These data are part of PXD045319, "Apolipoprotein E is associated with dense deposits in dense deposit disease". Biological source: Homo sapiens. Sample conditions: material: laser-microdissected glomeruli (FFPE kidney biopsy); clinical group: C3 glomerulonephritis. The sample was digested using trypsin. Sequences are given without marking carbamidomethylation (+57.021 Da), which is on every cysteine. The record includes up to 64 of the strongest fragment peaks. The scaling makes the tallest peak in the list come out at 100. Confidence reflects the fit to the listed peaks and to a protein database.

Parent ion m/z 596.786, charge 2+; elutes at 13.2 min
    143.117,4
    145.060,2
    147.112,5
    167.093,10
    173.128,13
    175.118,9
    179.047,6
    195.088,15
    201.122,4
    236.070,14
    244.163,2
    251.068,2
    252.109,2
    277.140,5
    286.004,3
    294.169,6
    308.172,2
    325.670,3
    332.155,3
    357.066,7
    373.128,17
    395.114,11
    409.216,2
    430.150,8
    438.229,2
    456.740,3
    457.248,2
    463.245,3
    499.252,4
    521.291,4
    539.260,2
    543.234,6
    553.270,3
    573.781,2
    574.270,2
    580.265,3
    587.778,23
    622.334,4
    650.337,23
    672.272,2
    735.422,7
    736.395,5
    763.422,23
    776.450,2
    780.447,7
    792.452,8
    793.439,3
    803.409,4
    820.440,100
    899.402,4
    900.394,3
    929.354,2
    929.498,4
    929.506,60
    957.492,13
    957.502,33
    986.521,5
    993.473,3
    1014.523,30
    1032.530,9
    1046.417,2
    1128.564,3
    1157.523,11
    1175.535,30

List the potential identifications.
  HRVQELGHGC | 0.99

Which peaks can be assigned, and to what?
{"179.047": "y1+", "236.070": "y2+", "373.128": "y3+", "430.150": "y4+", "543.234": "y5+", "672.272": "y6+", "899.402": "y8+", "294.169": "b2+", "521.291": "b4+", "650.337": "b5+", "325.670": "b5++", "763.422": "b6+", "820.440": "b7+", "957.502": "b8+", "1014.523": "b9+", "277.140": "b2-NH3+", "803.409": "b7-NH3+", "499.252": "b9-NH3++", "735.422": "a6+", "929.506": "a8+", "986.521": "a9+", "587.778": "p-H2O++", "167.093": "internal GH-CO", "195.088": "internal GH", "252.109": "internal GHG", "308.172": "internal LGH"}

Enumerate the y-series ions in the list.
y1, y2, y3, y4, y5, y6 and y8.

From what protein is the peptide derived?
Talin-1 (TLN1, Q9Y490), residues 1918 to 1927.

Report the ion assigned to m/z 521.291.
The ion b4+ accounts for m/z 521.291: the first 4 residues (HRVQ), charge 1+.